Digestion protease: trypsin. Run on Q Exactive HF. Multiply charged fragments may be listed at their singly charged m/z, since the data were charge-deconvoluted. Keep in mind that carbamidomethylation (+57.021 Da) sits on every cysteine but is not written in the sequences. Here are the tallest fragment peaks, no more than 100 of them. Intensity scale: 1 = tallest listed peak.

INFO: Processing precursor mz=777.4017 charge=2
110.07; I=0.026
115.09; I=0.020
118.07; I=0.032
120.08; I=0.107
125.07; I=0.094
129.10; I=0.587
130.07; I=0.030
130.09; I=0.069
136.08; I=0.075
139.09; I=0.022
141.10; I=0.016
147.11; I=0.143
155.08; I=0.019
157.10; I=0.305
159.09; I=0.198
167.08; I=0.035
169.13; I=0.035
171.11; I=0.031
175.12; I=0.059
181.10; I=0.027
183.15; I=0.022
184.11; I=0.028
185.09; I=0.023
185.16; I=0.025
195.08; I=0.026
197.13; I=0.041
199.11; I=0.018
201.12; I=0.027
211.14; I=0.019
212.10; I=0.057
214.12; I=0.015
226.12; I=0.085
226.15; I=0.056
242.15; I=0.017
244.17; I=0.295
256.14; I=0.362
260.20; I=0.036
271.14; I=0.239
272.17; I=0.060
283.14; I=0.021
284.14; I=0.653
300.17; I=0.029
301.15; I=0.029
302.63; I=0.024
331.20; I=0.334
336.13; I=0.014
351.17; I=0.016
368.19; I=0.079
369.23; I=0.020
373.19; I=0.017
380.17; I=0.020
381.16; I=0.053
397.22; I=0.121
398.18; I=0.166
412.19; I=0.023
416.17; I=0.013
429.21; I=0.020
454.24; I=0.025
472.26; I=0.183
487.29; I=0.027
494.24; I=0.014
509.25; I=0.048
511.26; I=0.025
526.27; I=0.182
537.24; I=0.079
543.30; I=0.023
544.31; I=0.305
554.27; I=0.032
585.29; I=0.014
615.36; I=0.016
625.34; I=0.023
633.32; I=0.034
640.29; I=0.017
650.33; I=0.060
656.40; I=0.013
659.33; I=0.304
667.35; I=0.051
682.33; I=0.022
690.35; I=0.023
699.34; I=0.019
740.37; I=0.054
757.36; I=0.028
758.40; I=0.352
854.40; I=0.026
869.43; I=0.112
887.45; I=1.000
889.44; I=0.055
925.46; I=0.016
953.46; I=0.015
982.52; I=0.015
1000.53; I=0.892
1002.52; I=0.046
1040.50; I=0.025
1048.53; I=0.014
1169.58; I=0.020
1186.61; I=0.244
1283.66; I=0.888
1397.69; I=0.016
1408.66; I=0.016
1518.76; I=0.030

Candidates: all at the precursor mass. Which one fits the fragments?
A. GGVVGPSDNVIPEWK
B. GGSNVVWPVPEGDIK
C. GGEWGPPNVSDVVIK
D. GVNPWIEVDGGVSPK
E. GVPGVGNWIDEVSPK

The answer is D. Totals of matched b and y ions: 2 for A, 2 for B, 2 for C, 16 for D and 6 for E.

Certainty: 99%
Peaks accounted for: 147.11 = y1; 244.17 = y2; 331.20 = y3; 487.29 = y5; 544.31 = y6; 659.33 = y7; 758.40 = y8; 887.45 = y9; 1000.53 = y10; 1186.61 = y11; 1283.66 = y12; 157.10 = b2; 271.14 = b3; 368.19 = b4; 554.27 = b5; 667.35 = b6; 130.09 = y1-NH3; 226.15 = y2-H2O; 869.43 = y9-H2O; 982.52 = y10-H2O; 1169.58 = y11-NH3; 585.29 = y11-NH3^2+; 633.32 = y12-H2O^2+; 690.35 = y13-H2O^2+; 139.09 = b2-H2O; 351.17 = b4-NH3; 537.24 = b5-NH3; 650.33 = b6-NH3; 129.10 = a2; 167.08 = internal SP-H2O; 184.11 = internal NP-CO; 185.09 = internal SP; 212.10 = internal NP; 214.12 = internal VN; 256.14 = internal PW-CO; 272.17 = internal WI-CO; 284.14 = internal PW; 300.17 = internal WI; 301.15 = internal GGVS; 397.22 = internal PWI; 398.18 = internal NPW; 429.21 = internal WIE; 511.26 = internal NPWI; 526.27 = internal PWIE; 625.34 = internal PWIEV; 159.09 = immonium W